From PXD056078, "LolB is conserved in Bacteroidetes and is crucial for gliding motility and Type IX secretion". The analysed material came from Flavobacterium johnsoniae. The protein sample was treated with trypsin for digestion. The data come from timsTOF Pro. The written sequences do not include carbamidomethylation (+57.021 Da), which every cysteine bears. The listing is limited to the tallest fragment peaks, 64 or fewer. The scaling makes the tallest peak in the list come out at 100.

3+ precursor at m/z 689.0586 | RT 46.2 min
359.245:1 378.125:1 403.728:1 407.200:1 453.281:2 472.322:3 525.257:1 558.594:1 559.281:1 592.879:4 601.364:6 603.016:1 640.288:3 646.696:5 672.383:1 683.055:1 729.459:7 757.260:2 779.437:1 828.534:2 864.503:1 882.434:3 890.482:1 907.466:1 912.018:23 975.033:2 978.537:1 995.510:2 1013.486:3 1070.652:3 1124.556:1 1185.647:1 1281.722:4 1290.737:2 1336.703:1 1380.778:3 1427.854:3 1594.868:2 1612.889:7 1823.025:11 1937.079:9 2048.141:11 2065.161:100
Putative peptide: KNPLGQEDIEIVKEIIAR
How sure: 0.99
Modified residues: none
Molecular formula: C91H157N25O29
Calculated mass: 2064.1579 Da
Precursor mass error: -1.9 ppm
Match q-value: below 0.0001
Source protein: Glucosamine-6-phosphate deaminase (nagB, A0A1M5IBR7)
Position in protein: 522-539
Organism: Flavobacterium johnsoniae
Measured neutral mass: 2064.154 Da
Matched peaks:
359.245 1 y3
378.125 1 ?
403.728 1 ?
407.200 1 ?
453.281 2 b4
472.322 3 y4
525.257 1 ?
558.594 1 ?
559.281 1 ?
592.879 4 ?
601.364 6 y5
603.016 1 ?
640.288 3 int(PLGQED)
646.696 5 ?
672.383 1 ?
683.055 1 p-18^3
729.459 7 y6
757.260 2 ?
779.437 1 ?
828.534 2 y7
864.503 1 ?
882.434 3 b8
890.482 1 ?
907.466 1 ?
912.018 23 y16^2
975.033 2 ?
978.537 1 ?
995.510 2 b9
1013.486 3 ?
1070.652 3 y9
1124.556 1 b10
1185.647 1 ?
1281.722 4 y11-17
1290.737 2 ?
1336.703 1 b12
1380.778 3 ?
1427.854 3 ?
1594.868 2 y14-18
1612.889 7 y14
1823.025 11 y16
1937.079 9 y17
2048.141 11 ?
2065.161 100 p